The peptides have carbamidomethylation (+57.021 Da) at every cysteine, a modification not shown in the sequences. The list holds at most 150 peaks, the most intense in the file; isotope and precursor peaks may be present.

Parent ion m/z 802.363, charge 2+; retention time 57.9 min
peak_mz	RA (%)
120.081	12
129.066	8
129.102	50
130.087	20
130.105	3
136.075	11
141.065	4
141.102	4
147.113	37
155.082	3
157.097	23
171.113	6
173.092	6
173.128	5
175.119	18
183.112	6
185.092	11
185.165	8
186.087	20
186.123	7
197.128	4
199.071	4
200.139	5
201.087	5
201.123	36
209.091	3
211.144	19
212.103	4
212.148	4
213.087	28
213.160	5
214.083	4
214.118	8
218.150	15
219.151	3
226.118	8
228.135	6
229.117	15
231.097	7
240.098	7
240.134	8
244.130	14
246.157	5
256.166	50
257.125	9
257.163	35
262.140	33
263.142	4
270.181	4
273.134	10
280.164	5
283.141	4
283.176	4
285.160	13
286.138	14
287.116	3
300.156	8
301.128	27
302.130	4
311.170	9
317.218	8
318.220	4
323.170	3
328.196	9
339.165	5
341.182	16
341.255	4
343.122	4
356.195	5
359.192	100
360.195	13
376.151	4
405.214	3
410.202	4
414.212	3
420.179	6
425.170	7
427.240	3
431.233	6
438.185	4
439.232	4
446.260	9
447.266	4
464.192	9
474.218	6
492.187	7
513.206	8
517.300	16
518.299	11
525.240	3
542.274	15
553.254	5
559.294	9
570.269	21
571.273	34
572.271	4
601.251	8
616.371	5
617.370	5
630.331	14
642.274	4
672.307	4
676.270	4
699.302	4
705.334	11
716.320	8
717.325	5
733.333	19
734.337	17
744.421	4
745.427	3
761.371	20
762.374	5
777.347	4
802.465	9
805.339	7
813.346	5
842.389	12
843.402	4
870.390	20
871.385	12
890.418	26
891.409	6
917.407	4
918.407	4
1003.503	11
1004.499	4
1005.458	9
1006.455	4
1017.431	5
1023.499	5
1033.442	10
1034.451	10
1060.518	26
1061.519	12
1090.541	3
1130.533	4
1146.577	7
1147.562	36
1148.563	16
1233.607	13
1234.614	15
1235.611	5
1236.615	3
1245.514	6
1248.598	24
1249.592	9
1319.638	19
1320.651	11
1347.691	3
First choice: DLGFHYHYPDPDK
Confidence: 99%
PTMs: none
Calculated monoisotopic mass: 1602.7103 Da
Bond coverage: 10 of 12
From protein: Exported protein (PMI0667, B4ET06)
Observed mass: 1602.711 Da
Residues whose order the peaks leave open: D1-L2, F4-H5
Fragment annotation:
ion	m/z
immonium F	120.081
y1-H2O	129.102
y1-NH3	130.087
y1-H2O 13C	130.105
immonium Y	136.075
y1	147.113
a2	201.123
b2	229.117
y2-H2O	244.130
y2	262.140
y2 13C	263.142
b3	286.138
y3-H2O	341.182
y3	359.192
y3 13C	360.195
YPD internal	376.151
PDPD internal	425.170
HYH internal	438.185
YHY internal	464.192
y4	474.218
HYPD internal	513.206
a5	542.274
y5-H2O	553.254
b5	570.269
y5	571.273
y5 13C	572.271
HYHY internal	601.251
a6	705.334
y6-H2O	716.320
y6-H2O 13C	717.325
b6	733.333
b6 13C	734.337
a7	842.389
b7	870.390
a8	1005.458
a8 13C	1006.455
y8-NH3	1017.431
b8	1033.442
y8	1034.451
b10	1245.514
Another precursor seems to contribute: VGVISGSEQQVAEVAK, 2+, precursor 800.93. Ions: b2 157.097, y2 218.150, b3 256.166, y3 317.218, y4 446.260, y5 517.300, y7 744.421

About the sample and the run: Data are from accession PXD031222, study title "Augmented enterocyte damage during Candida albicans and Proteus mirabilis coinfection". The study covers Candida albicans and Proteus mirabilis HI4320. The study asks why coinfection of enterocytes with Candida albicans and Proteus mirabilis causes more host cell damage than either microbe alone. For proteomics, P. mirabilis was grown in plain cell culture medium (KBM) or in Candida-conditioned KBM (CCM) for 5 h. Bacterial pellets (proteome) and supernatants (secretome) were analysed to compare hemolysin HpmA abundance. Conditions of this sample: strain: HI4320; medium: KBM cell culture medium; treatment: none (unconditioned medium); time: 5 h. Digestion protease: trypsin. MS instrument: Q Exactive HF.